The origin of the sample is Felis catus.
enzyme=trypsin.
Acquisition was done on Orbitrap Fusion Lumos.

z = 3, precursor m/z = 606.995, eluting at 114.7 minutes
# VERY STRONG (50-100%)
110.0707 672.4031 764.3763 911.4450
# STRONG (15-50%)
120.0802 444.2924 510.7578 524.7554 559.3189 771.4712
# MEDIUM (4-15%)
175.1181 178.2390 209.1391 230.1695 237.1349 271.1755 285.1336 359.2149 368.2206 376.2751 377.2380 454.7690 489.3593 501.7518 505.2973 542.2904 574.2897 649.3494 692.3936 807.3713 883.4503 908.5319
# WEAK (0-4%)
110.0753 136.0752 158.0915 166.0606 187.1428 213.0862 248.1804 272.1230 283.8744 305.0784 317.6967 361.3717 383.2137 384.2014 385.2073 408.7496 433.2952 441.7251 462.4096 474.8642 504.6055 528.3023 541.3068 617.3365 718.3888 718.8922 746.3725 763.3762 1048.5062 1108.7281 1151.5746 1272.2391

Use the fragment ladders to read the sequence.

Precursor neutral mass is 1817.963 Da (m/z 606.995, charge state 3+).

From a start of water plus a proton (19.018), the y ions read from the C-terminal end:
y1 175.1181: +156.1003 = R
y 444.2924: +269.1743 = a gap, perhaps L/I + R
y 559.3189: +115.0265 = tentatively D
y 672.4031: +113.0842 = L/I
y 771.4712: +99.0681 = V
y 908.5319: +137.0607 = H
Spacing between the final y ion and MH+: 910.44 = an open gap

b ions in order from the N-terminus, measured from a proton (1.007):
b1 377.2380: +376.2307 = F with the terminal +229.16
b2 505.2973: +128.0593 = Q
b4 649.3494: +144.0521 = a gap, perhaps G + S
b5 764.3763: +115.0269 = D
b6 911.4450: +147.0687 = F
b7 1048.5062: +137.0612 = H

What the steps support is [TMT6plex]-FQ<144.0521>DFHVL<115.0265><269.1743>R; they leave the rest open. Each L may be isoleucine.

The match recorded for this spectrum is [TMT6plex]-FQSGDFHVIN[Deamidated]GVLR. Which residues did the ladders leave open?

SG accounts for the 144.0521 gap (calc. 144.053).
N[Deamidated] accounts for the 115.0265 gap (calc. 115.027).
GVL accounts for the 269.1743 gap (calc. 269.174).
The peptide's calculated mass is 1817.963 Da.

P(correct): 99%
Fragment ions: y1 = 175.1181 | y4 = 444.2924 | y5 = 559.3189 | y6 = 672.4031 | y7 = 771.4712 | y8 = 908.5319 | y8(2+) = 454.7690 | y9(2+) = 528.3023 | b1 = 377.2380 | b2 = 505.2973 | b4 = 649.3494 | b5 = 764.3763 | b6 = 911.4450 | b7 = 1048.5062 | b7(2+) = 524.7554 | b8(2+) = 574.2897 | y1-17 = 158.0915 | y2-17 = 271.1755 | y5-17 = 542.2904 | b5-18 = 746.3725 | a6 = 883.4503 | internal HV-28 = 209.1391 | internal HV = 237.1349 | internal N[Deamidated]GV = 272.1230 | internal FH = 285.1336 | internal FHV = 384.2014 | internal VIN[Deamidated]G = 385.2073 | immonium H = 110.0707 | immonium F = 120.0802 | cleaved tag = 230.1695